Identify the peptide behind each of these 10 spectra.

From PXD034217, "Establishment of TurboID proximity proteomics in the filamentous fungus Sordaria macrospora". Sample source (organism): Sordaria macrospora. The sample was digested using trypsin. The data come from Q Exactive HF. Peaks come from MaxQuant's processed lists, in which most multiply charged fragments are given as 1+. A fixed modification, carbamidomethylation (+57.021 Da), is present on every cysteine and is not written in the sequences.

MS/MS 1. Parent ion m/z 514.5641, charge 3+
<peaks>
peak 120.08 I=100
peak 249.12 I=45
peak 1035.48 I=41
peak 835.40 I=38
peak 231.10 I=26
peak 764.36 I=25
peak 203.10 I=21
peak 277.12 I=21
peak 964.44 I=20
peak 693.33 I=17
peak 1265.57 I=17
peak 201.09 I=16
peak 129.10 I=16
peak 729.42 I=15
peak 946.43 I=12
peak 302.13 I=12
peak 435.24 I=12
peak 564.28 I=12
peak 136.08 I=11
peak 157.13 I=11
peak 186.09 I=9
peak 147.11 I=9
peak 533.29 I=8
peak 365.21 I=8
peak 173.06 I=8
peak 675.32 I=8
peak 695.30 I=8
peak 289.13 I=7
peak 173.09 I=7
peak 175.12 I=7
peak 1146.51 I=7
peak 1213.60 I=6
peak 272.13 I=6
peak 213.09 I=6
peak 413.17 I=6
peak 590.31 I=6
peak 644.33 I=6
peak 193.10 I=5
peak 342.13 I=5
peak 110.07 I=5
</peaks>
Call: FETEAEAAEECKK (prob. 0.99)
Intensity explained: 80%
Peak identities:
<peaks>
peak 120.08 I=100 <imm. F>
peak 249.12 I=45 <a2>
peak 1035.48 I=41 <y9>
peak 835.40 I=38 <y7>
peak 231.10 I=26 <internal-ET>
peak 764.36 I=25 <y6>
peak 203.10 I=21 <internal-ET-CO>
peak 277.12 I=21 <b2>
peak 964.44 I=20 <y8>
peak 693.33 I=17 <y5>
peak 1265.57 I=17 <y11>
peak 201.09 I=16 <internal-EA>
peak 129.10 I=16 <y1-H2O>
peak 729.42 I=15 <?>
peak 946.43 I=12 <y8-H2O>
peak 302.13 I=12 <internal-TEA>
peak 435.24 I=12 <y3>
peak 564.28 I=12 <y4>
peak 136.08 I=11 <?>
peak 157.13 I=11 <?>
peak 186.09 I=9 <?>
peak 147.11 I=9 <y1>
peak 533.29 I=8 <?>
peak 365.21 I=8 <?>
peak 173.06 I=8 <?>
peak 675.32 I=8 <y5-H2O>
peak 695.30 I=8 <?>
peak 289.13 I=7 <internal-CK>
peak 173.09 I=7 <internal-EA-CO>
peak 175.12 I=7 <?>
peak 1146.51 I=7 <y10-H2O>
peak 1213.60 I=6 <?>
peak 272.13 I=6 <internal-AEA>
peak 213.09 I=6 <internal-ET-H2O>
peak 413.17 I=6 <?>
peak 590.31 I=6 <?>
peak 644.33 I=6 <?>
peak 193.10 I=5 <?>
peak 342.13 I=5 <?>
peak 110.07 I=5 <?>
</peaks>

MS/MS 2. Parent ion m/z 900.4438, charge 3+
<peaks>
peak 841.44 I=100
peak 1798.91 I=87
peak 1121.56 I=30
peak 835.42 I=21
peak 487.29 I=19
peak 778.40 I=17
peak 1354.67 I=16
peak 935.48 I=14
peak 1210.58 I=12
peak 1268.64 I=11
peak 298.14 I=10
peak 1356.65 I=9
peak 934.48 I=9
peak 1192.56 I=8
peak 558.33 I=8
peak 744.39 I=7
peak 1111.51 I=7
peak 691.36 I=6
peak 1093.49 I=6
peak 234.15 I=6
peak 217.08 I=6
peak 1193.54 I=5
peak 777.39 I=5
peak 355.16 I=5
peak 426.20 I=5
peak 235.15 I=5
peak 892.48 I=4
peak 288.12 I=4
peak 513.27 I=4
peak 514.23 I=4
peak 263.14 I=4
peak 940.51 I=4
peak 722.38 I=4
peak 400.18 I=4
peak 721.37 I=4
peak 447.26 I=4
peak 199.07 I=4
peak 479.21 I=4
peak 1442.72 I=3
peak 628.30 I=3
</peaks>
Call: IDANVDGPNNTVYVTDAVPGEAPVGSK (prob. 0.90)
Intensity explained: 45%
Peak identities:
<peaks>
peak 841.44 I=100 <y9>
peak 1798.91 I=87 <?>
peak 1121.56 I=30 <?>
peak 835.42 I=21 <?>
peak 487.29 I=19 <y5>
peak 778.40 I=17 <?>
peak 1354.67 I=16 <?>
peak 935.48 I=14 <?>
peak 1210.58 I=12 <b12>
peak 1268.64 I=11 <?>
peak 298.14 I=10 <internal-EAP>
peak 1356.65 I=9 <?>
peak 934.48 I=9 <?>
peak 1192.56 I=8 <b12-H2O>
peak 558.33 I=8 <y6>
peak 744.39 I=7 <y8>
peak 1111.51 I=7 <b11>
peak 691.36 I=6 <?>
peak 1093.49 I=6 <b11-H2O>
peak 234.15 I=6 <y2>
peak 217.08 I=6 <?>
peak 1193.54 I=5 <b12-NH3>
peak 777.39 I=5 <?>
peak 355.16 I=5 <internal-PGEA>
peak 426.20 I=5 <?>
peak 235.15 I=5 <y5-H2O^2+>
peak 892.48 I=4 <?>
peak 288.12 I=4 <internal-TDA>
peak 513.27 I=4 <b5>
peak 514.23 I=4 <?>
peak 263.14 I=4 <?>
peak 940.51 I=4 <y10>
peak 722.38 I=4 <?>
peak 400.18 I=4 <internal-DANV>
peak 721.37 I=4 <?>
peak 447.26 I=4 <?>
peak 199.07 I=4 <?>
peak 479.21 I=4 <internal-YVTD>
peak 1442.72 I=3 <?>
peak 628.30 I=3 <b6>
</peaks>

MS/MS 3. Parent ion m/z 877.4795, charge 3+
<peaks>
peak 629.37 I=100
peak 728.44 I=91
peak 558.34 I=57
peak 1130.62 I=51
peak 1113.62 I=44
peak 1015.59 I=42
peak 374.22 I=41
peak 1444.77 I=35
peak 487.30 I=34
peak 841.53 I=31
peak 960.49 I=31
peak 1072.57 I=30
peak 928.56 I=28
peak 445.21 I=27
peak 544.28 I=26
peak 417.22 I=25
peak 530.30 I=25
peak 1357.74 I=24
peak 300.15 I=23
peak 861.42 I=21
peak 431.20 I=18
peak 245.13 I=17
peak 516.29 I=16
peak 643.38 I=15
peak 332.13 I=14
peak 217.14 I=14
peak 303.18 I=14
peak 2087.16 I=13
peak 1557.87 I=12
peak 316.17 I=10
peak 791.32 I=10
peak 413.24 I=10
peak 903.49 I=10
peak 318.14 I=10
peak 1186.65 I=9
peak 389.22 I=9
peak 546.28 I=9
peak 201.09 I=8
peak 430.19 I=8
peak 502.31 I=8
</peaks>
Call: LMAEVPYGVLLSGGLDSSLVAAIAQR (prob. 0.99)
Intensity explained: 86%
Peak identities:
<peaks>
peak 629.37 I=100 <y6>
peak 728.44 I=91 <y7>
peak 558.34 I=57 <y5>
peak 1130.62 I=51 <y11>
peak 1113.62 I=44 <?>
peak 1015.59 I=42 <y10>
peak 374.22 I=41 <y3>
peak 1444.77 I=35 <y15>
peak 487.30 I=34 <y4>
peak 841.53 I=31 <y8>
peak 960.49 I=31 <b9>
peak 1072.57 I=30 <?>
peak 928.56 I=28 <y9>
peak 445.21 I=27 <b4>
peak 544.28 I=26 <b5>
peak 417.22 I=25 <a4>
peak 530.30 I=25 <internal-PYGVL>
peak 1357.74 I=24 <y14>
peak 300.15 I=23 <internal-AEV>
peak 861.42 I=21 <b8>
peak 431.20 I=18 <internal-MAEV>
peak 245.13 I=17 <b2>
peak 516.29 I=16 <a5>
peak 643.38 I=15 <internal-PYGVLL>
peak 332.13 I=14 <internal-MAE>
peak 217.14 I=14 <a2>
peak 303.18 I=14 <y2>
peak 2087.16 I=13 <y21>
peak 1557.87 I=12 <y16>
peak 316.17 I=10 <b3>
peak 791.32 I=10 <?>
peak 413.24 I=10 <?>
peak 903.49 I=10 <?>
peak 318.14 I=10 <internal-PYG>
peak 1186.65 I=9 <b11>
peak 389.22 I=9 <?>
peak 546.28 I=9 <?>
peak 201.09 I=8 <internal-AE>
peak 430.19 I=8 <?>
peak 502.31 I=8 <?>
</peaks>

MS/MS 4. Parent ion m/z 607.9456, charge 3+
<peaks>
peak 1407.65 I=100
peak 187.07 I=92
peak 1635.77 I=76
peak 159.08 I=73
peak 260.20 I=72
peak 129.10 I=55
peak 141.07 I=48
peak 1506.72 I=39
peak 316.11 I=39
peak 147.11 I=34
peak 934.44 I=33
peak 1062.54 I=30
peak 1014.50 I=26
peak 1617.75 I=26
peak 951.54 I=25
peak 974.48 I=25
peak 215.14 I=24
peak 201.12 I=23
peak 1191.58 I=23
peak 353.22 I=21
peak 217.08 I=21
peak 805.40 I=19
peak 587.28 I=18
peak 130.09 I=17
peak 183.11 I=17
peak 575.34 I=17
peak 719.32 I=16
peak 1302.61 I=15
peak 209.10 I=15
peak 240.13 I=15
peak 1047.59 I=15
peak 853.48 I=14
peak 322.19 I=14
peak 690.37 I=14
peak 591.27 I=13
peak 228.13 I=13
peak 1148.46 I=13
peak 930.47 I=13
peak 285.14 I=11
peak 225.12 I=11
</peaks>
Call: GEEVSEEKEDDVTDLK (prob. 0.99)
Intensity explained: 71%
Peak identities:
<peaks>
peak 1407.65 I=100 <y12>
peak 187.07 I=92 <b2>
peak 1635.77 I=76 <y14>
peak 159.08 I=73 <a2>
peak 260.20 I=72 <y2>
peak 129.10 I=55 <y1-H2O>
peak 141.07 I=48 <?>
peak 1506.72 I=39 <y13>
peak 316.11 I=39 <b3>
peak 147.11 I=34 <y1>
peak 934.44 I=33 <y8>
peak 1062.54 I=30 <y9>
peak 1014.50 I=26 <?>
peak 1617.75 I=26 <y14-H2O>
peak 951.54 I=25 <?>
peak 974.48 I=25 <?>
peak 215.14 I=24 <?>
peak 201.12 I=23 <internal-VT>
peak 1191.58 I=23 <y10>
peak 353.22 I=21 <?>
peak 217.08 I=21 <internal-SE>
peak 805.40 I=19 <y7>
peak 587.28 I=18 <?>
peak 130.09 I=17 <y1-NH3>
peak 183.11 I=17 <internal-VT-H2O>
peak 575.34 I=17 <y5>
peak 719.32 I=16 <?>
peak 1302.61 I=15 <y11-H2O>
peak 209.10 I=15 <?>
peak 240.13 I=15 <?>
peak 1047.59 I=15 <?>
peak 853.48 I=14 <?>
peak 322.19 I=14 <?>
peak 690.37 I=14 <y6>
peak 591.27 I=13 <?>
peak 228.13 I=13 <?>
peak 1148.46 I=13 <?>
peak 930.47 I=13 <?>
peak 285.14 I=11 <?>
peak 225.12 I=11 <?>
</peaks>

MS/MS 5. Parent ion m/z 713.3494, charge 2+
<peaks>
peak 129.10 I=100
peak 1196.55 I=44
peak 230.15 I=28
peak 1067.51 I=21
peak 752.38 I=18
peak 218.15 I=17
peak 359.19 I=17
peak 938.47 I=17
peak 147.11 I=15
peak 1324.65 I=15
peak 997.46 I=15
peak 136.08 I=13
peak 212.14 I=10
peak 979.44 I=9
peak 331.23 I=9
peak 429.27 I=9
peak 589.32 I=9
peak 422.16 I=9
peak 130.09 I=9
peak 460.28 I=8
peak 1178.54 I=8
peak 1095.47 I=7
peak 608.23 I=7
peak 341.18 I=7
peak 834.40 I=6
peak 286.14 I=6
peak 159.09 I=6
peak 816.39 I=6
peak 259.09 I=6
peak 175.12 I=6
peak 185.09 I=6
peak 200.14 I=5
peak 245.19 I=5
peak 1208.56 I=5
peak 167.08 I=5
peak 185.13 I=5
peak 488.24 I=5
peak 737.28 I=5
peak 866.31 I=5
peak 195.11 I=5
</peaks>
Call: TKEEWYEEIAK (prob. 0.99)
Intensity explained: 83%
Peak identities:
<peaks>
peak 129.10 I=100 <y1-H2O>
peak 1196.55 I=44 <y9>
peak 230.15 I=28 <b2>
peak 1067.51 I=21 <y8>
peak 752.38 I=18 <y6>
peak 218.15 I=17 <y2>
peak 359.19 I=17 <b3>
peak 938.47 I=17 <y7>
peak 147.11 I=15 <y1>
peak 1324.65 I=15 <y10>
peak 997.46 I=15 <?>
peak 136.08 I=13 <imm. Y>
peak 212.14 I=10 <b2-H2O>
peak 979.44 I=9 <?>
peak 331.23 I=9 <y3>
peak 429.27 I=9 <?>
peak 589.32 I=9 <y5>
peak 422.16 I=9 <internal-YEE>
peak 130.09 I=9 <y1-NH3>
peak 460.28 I=8 <y4>
peak 1178.54 I=8 <y9-H2O>
peak 1095.47 I=7 <b8>
peak 608.23 I=7 <internal-EEWY>
peak 341.18 I=7 <b3-H2O>
peak 834.40 I=6 <?>
peak 286.14 I=6 <?>
peak 159.09 I=6 <imm. W>
peak 816.39 I=6 <?>
peak 259.09 I=6 <internal-EE>
peak 175.12 I=6 <?>
peak 185.09 I=6 <?>
peak 200.14 I=5 <y2-H2O>
peak 245.19 I=5 <?>
peak 1208.56 I=5 <b9>
peak 167.08 I=5 <?>
peak 185.13 I=5 <internal-IA>
peak 488.24 I=5 <b4>
peak 737.28 I=5 <?>
peak 866.31 I=5 <?>
peak 195.11 I=5 <?>
</peaks>

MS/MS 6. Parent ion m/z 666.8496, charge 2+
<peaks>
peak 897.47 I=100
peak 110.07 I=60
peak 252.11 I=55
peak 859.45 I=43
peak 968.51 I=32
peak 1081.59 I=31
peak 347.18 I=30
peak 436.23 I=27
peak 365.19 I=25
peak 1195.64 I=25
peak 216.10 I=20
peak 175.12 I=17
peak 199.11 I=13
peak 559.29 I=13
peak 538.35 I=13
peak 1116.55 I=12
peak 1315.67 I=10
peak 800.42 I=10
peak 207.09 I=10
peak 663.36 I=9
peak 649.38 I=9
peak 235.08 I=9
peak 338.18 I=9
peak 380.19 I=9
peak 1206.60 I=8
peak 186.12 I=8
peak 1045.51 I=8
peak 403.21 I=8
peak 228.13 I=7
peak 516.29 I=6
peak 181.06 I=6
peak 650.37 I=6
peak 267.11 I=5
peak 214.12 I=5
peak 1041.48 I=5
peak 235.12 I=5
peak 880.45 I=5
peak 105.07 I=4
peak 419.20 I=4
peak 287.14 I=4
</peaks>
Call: HNLAPHFIGGNR (prob. 0.99)
Intensity explained: 68%
Peak identities:
<peaks>
peak 897.47 I=100 <y8>
peak 110.07 I=60 <imm. H>
peak 252.11 I=55 <b2>
peak 859.45 I=43 <?>
peak 968.51 I=32 <y9>
peak 1081.59 I=31 <y10>
peak 347.18 I=30 <b3-H2O>
peak 436.23 I=27 <b4>
peak 365.19 I=25 <b3>
peak 1195.64 I=25 <y11>
peak 216.10 I=20 <?>
peak 175.12 I=17 <y1>
peak 199.11 I=13 <?>
peak 559.29 I=13 <?>
peak 538.35 I=13 <?>
peak 1116.55 I=12 <?>
peak 1315.67 I=10 <?>
peak 800.42 I=10 <y7>
peak 207.09 I=10 <?>
peak 663.36 I=9 <y6>
peak 649.38 I=9 <?>
peak 235.08 I=9 <b2-NH3>
peak 338.18 I=9 <?>
peak 380.19 I=9 <?>
peak 1206.60 I=8 <?>
peak 186.12 I=8 <?>
peak 1045.51 I=8 <?>
peak 403.21 I=8 <y4>
peak 228.13 I=7 <internal-NL>
peak 516.29 I=6 <y5>
peak 181.06 I=6 <?>
peak 650.37 I=6 <?>
peak 267.11 I=5 <?>
peak 214.12 I=5 <?>
peak 1041.48 I=5 <?>
peak 235.12 I=5 <internal-PH>
peak 880.45 I=5 <y8-NH3>
peak 105.07 I=4 <?>
peak 419.20 I=4 <b4-NH3>
peak 287.14 I=4 <?>
</peaks>

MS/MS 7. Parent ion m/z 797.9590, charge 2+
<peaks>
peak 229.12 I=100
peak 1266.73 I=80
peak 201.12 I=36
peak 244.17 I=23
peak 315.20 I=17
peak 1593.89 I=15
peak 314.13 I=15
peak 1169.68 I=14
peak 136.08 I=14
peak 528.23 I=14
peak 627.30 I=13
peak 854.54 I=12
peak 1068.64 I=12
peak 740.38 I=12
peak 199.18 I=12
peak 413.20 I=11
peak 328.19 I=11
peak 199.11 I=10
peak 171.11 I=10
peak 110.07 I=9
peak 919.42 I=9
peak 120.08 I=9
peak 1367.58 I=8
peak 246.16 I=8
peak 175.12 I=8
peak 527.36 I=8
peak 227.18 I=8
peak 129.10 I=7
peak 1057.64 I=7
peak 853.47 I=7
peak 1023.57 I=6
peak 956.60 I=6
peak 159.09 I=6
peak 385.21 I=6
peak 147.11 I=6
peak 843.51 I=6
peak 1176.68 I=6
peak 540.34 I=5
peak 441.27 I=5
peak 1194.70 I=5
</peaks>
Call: TVAEHTLGLLLNSAR (prob. 0.90)
Intensity explained: 20%
Peak identities:
<peaks>
peak 229.12 I=100 <?>
peak 1266.73 I=80 <?>
peak 201.12 I=36 <b2>
peak 244.17 I=23 <a3>
peak 315.20 I=17 <?>
peak 1593.89 I=15 <?>
peak 314.13 I=15 <?>
peak 1169.68 I=14 <?>
peak 136.08 I=14 <?>
peak 528.23 I=14 <?>
peak 627.30 I=13 <?>
peak 854.54 I=12 <?>
peak 1068.64 I=12 <?>
peak 740.38 I=12 <?>
peak 199.18 I=12 <?>
peak 413.20 I=11 <?>
peak 328.19 I=11 <?>
peak 199.11 I=10 <?>
peak 171.11 I=10 <?>
peak 110.07 I=9 <imm. H>
peak 919.42 I=9 <?>
peak 120.08 I=9 <?>
peak 1367.58 I=8 <?>
peak 246.16 I=8 <y2>
peak 175.12 I=8 <y1>
peak 527.36 I=8 <?>
peak 227.18 I=8 <?>
peak 129.10 I=7 <?>
peak 1057.64 I=7 <y10>
peak 853.47 I=7 <?>
peak 1023.57 I=6 <?>
peak 956.60 I=6 <y9>
peak 159.09 I=6 <?>
peak 385.21 I=6 <?>
peak 147.11 I=6 <?>
peak 843.51 I=6 <y8>
peak 1176.68 I=6 <y11-H2O>
peak 540.34 I=5 <?>
peak 441.27 I=5 <?>
peak 1194.70 I=5 <y11>
</peaks>
Probably mixed in: VEVPTDVDVILVAPK [z=2] - y1 147.11, b2 229.12, y3 315.20, b3 328.19, y5 527.36, y8 854.54, y10 1068.64, y11 1169.68, y12 1266.73

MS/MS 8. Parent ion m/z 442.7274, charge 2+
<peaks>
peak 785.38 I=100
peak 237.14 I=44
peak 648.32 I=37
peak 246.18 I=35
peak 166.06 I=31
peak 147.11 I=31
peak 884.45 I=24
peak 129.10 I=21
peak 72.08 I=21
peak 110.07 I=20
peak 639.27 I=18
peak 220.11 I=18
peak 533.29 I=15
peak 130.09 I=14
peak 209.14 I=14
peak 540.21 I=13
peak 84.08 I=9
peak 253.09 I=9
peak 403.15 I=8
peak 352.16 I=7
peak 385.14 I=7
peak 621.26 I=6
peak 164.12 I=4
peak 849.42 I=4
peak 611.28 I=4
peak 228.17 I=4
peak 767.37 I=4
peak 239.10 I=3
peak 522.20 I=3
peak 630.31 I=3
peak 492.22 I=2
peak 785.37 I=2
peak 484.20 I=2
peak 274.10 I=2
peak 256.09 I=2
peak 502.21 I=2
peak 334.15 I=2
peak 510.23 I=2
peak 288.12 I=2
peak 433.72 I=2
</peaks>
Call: VHDGTEVK (prob. 0.99)
Intensity explained: 84%
Peak identities:
<peaks>
peak 785.38 I=100 <y7>
peak 237.14 I=44 <b2>
peak 648.32 I=37 <y6>
peak 246.18 I=35 <y2>
peak 166.06 I=31 <?>
peak 147.11 I=31 <y1>
peak 884.45 I=24 <prec>
peak 129.10 I=21 <y1-H2O>
peak 72.08 I=21 <imm. V>
peak 110.07 I=20 <imm. H>
peak 639.27 I=18 <b6>
peak 220.11 I=18 <?>
peak 533.29 I=15 <y5>
peak 130.09 I=14 <y1-NH3>
peak 209.14 I=14 <a2>
peak 540.21 I=13 <?>
peak 84.08 I=9 <imm. K-NH3>
peak 253.09 I=9 <internal-HD>
peak 403.15 I=8 <internal-DGTE>
peak 352.16 I=7 <b3>
peak 385.14 I=7 <?>
peak 621.26 I=6 <b6-H2O>
peak 164.12 I=4 <?>
peak 849.42 I=4 <?>
peak 611.28 I=4 <a6>
peak 228.17 I=4 <y2-H2O>
peak 767.37 I=4 <y7-H2O>
peak 239.10 I=3 <?>
peak 522.20 I=3 <?>
peak 630.31 I=3 <y6-H2O>
peak 492.22 I=2 <b5-H2O>
peak 785.37 I=2 <?>
peak 484.20 I=2 <?>
peak 274.10 I=2 <internal-DGT>
peak 256.09 I=2 <internal-DGT-H2O>
peak 502.21 I=2 <?>
peak 334.15 I=2 <b3-H2O>
peak 510.23 I=2 <b5>
peak 288.12 I=2 <internal-GTE>
peak 433.72 I=2 <prec-H2O^2+>
</peaks>

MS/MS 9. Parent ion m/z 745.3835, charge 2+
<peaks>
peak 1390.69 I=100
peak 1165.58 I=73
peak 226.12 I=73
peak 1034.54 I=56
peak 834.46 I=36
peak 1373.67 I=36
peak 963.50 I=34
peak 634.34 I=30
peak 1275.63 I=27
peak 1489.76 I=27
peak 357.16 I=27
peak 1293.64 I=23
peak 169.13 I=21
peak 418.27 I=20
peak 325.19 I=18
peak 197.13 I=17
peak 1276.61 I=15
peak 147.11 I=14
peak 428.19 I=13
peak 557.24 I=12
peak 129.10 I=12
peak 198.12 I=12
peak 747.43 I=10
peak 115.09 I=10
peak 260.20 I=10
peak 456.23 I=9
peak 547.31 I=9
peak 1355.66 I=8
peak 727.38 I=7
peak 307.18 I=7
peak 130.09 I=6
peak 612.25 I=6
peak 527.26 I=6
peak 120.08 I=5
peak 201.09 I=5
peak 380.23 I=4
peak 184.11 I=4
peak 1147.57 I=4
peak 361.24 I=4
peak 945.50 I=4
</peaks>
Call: VPQMAESISEGTLK (prob. 0.99)
Intensity explained: 93%
Peak identities:
<peaks>
peak 1390.69 I=100 <y13>
peak 1165.58 I=73 <y11>
peak 226.12 I=73 <internal-PQ>
peak 1034.54 I=56 <y10>
peak 834.46 I=36 <y8>
peak 1373.67 I=36 <y13-NH3>
peak 963.50 I=34 <y9>
peak 634.34 I=30 <y6>
peak 1275.63 I=27 <y12-H2O>
peak 1489.76 I=27 <prec>
peak 357.16 I=27 <internal-PQM>
peak 1293.64 I=23 <y12>
peak 169.13 I=21 <a2>
peak 418.27 I=20 <y4>
peak 325.19 I=18 <b3>
peak 197.13 I=17 <b2>
peak 1276.61 I=15 <y12-NH3>
peak 147.11 I=14 <y1>
peak 428.19 I=13 <?>
peak 557.24 I=12 <internal-PQMAE>
peak 129.10 I=12 <y1-H2O>
peak 198.12 I=12 <internal-PQ-CO>
peak 747.43 I=10 <y7>
peak 115.09 I=10 <?>
peak 260.20 I=10 <y2>
peak 456.23 I=9 <b4>
peak 547.31 I=9 <y5>
peak 1355.66 I=8 <?>
peak 727.38 I=7 <?>
peak 307.18 I=7 <b3-H2O>
peak 130.09 I=6 <y1-NH3>
peak 612.25 I=6 <?>
peak 527.26 I=6 <b5>
peak 120.08 I=5 <?>
peak 201.09 I=5 <internal-AE>
peak 380.23 I=4 <?>
peak 184.11 I=4 <?>
peak 1147.57 I=4 <y11-H2O>
peak 361.24 I=4 <y3>
peak 945.50 I=4 <y9-H2O>
</peaks>

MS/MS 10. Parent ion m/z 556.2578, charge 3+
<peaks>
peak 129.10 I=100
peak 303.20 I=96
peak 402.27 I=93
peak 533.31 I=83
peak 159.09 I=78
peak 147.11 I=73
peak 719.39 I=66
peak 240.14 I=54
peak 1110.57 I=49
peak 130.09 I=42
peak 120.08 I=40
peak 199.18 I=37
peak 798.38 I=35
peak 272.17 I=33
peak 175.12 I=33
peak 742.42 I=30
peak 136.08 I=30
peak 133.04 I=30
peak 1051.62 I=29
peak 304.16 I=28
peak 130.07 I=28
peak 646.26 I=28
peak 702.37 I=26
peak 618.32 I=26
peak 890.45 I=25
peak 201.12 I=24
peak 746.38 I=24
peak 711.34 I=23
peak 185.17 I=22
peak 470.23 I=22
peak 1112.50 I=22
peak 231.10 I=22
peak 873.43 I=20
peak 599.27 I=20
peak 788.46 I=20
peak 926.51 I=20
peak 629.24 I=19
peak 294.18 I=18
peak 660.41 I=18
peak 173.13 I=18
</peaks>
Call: EKTEECGNWMVGVK (prob. 0.90)
Intensity explained: 55%
Peak identities:
<peaks>
peak 129.10 I=100 <y1-H2O>
peak 303.20 I=96 <y3>
peak 402.27 I=93 <y4>
peak 533.31 I=83 <y5>
peak 159.09 I=78 <imm. W>
peak 147.11 I=73 <y1>
peak 719.39 I=66 <y6>
peak 240.14 I=54 <b2-H2O>
peak 1110.57 I=49 <?>
peak 130.09 I=42 <y1-NH3>
peak 120.08 I=40 <?>
peak 199.18 I=37 <?>
peak 798.38 I=35 <?>
peak 272.17 I=33 <?>
peak 175.12 I=33 <?>
peak 742.42 I=30 <?>
peak 136.08 I=30 <?>
peak 133.04 I=30 <imm. C(cam)>
peak 1051.62 I=29 <?>
peak 304.16 I=28 <?>
peak 130.07 I=28 <?>
peak 646.26 I=28 <?>
peak 702.37 I=26 <y6-NH3>
peak 618.32 I=26 <?>
peak 890.45 I=25 <y8>
peak 201.12 I=24 <?>
peak 746.38 I=24 <?>
peak 711.34 I=23 <?>
peak 185.17 I=22 <?>
peak 470.23 I=22 <b4-H2O>
peak 1112.50 I=22 <?>
peak 231.10 I=22 <?>
peak 873.43 I=20 <y8-NH3>
peak 599.27 I=20 <b5-H2O>
peak 788.46 I=20 <?>
peak 926.51 I=20 <?>
peak 629.24 I=19 <?>
peak 294.18 I=18 <?>
peak 660.41 I=18 <?>
peak 173.13 I=18 <?>
</peaks>